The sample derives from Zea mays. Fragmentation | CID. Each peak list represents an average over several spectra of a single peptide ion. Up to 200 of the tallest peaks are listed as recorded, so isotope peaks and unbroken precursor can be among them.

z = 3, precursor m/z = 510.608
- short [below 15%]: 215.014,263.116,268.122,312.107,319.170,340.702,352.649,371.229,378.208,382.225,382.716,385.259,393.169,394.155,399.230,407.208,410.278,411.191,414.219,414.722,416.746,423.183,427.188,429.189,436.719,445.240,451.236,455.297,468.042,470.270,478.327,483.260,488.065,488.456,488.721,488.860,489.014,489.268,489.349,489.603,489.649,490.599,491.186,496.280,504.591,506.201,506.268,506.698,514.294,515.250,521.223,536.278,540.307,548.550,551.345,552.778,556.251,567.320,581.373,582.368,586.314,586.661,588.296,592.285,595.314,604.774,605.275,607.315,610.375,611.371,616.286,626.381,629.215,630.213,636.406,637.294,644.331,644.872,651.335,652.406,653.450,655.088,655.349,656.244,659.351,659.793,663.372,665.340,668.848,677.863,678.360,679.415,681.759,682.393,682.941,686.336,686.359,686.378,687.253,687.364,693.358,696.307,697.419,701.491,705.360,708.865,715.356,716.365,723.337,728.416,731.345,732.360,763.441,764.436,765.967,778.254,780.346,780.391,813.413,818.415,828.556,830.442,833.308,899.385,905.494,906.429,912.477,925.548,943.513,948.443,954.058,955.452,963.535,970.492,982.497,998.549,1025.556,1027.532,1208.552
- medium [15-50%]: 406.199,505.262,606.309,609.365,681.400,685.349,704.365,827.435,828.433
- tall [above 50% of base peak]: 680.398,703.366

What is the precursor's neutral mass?
It comes to 1528.802 Da, via (m/z − 1.00728) × 3.

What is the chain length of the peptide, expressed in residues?
Peptide length = 14 residues.

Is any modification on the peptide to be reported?
Yes. Reportable: oxidation on M7.

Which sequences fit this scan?
LERPLAM[Oxidation]PTVSSGR
Probability correct: 99%
Lower-ranked matches: n/a

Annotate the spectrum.
m/z 703.366: y7
m/z 680.398: b6
m/z 704.365: y7 M+1
m/z 406.199: y4
m/z 681.400: b6 M+1
m/z 505.262: y5
m/z 685.349: y7-H2O
m/z 606.309: y6
m/z 828.433: b7 M+1
m/z 827.435: b7
m/z 609.365: b5
m/z 686.359: y7-H2O M+1
m/z 414.219: b7++
m/z 652.406: a6
m/z 686.336: y7-NH3
m/z 763.441: b7-CH4SO
m/z 610.375: b5 M+1
m/z 489.268: precursor-CH4SO+++
m/z 705.360: y7 M+2
m/z 506.268: y5 M+1
m/z 340.702: b6++
m/z 407.208: y4 M+1
m/z 581.373: a5
m/z 489.603: precursor-CH4SO+++ M+1
m/z 588.296: y6-H2O
m/z 414.722: b7++ M+1
m/z 611.371: b5 M+2
m/z 678.360: b13++
m/z 644.331: y12++
m/z 764.436: b7-CH4SO M+1
m/z 496.280: b4
m/z 371.229: a3
m/z 687.364: y7-H2O M+2
m/z 682.393: b6 M+2
m/z 708.865: y13++
m/z 504.591: precursor-H2O+++
m/z 607.315: y6 M+1
m/z 663.372: b6-NH3
m/z 399.230: b3
m/z 319.170: y3
m/z 1025.556: b9

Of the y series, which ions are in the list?
y3, y4, y5, y6, y7, y12 and y13.

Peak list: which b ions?
b3, b4, b5, b6, b7, b9 and b13.